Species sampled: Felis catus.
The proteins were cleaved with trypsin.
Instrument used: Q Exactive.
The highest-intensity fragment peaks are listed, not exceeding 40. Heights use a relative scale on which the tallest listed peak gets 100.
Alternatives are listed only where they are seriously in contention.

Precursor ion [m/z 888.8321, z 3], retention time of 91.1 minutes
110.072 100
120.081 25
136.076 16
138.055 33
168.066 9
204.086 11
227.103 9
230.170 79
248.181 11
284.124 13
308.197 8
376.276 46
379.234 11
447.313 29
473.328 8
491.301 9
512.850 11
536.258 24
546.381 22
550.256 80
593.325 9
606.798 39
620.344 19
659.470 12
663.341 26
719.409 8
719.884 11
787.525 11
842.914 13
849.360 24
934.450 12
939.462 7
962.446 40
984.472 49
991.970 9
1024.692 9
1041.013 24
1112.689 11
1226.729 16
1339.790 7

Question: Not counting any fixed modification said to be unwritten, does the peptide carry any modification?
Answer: Affirmative: a TMT 6/10/11-plex tag on the N-terminus, carbamidomethylation on C5 and a TMT 6/10/11-plex tag on K21.

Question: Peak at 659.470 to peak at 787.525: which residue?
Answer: Difference 128.055, in line with glutamine (Q) (residue mass 128.059).

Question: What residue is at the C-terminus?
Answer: It is lysine (K).

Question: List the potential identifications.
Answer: [TMT6plex]-DAESC[Carbamidomethyl]GLHLLLGGPEVQLVAK[TMT6plex]
Certainty: very high, 99%

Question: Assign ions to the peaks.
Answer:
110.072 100 immonium H
120.081 25 ?
136.076 16 ?
138.055 33 ?
168.066 9 ?
204.086 11 ?
227.103 9 internal PE
230.170 79 whole tag
248.181 11 ?
284.124 13 internal GPE
308.197 8 ?
376.276 46 y1
379.234 11 ?
447.313 29 y2
473.328 8 ?
491.301 9 ?
512.850 11 ?
536.258 24 ?
546.381 22 y3
550.256 80 b8^2
593.325 9 ?
606.798 39 b9^2
620.344 19 ?
659.470 12 y4
663.341 26 b10^2
719.409 8 ?
719.884 11 b11^2
787.525 11 y5
842.914 13 ?
849.360 24 b6
934.450 12 a7
939.462 7 ?
962.446 40 b7
984.472 49 ?
991.970 9 ?
1024.692 9 ?
1041.013 24 ?
1112.689 11 y8
1226.729 16 y10
1339.790 7 ?

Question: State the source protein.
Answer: C4a anaphylatoxin (A0ABI7YU38), residues 198 to 218.

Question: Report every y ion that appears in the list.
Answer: y1, y2, y3, y4, y5, y8 and y10.

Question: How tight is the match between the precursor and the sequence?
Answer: That is an error of +0.8 ppm, since the calculated m/z is 888.8313.

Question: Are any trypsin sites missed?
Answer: Missed sites: 0.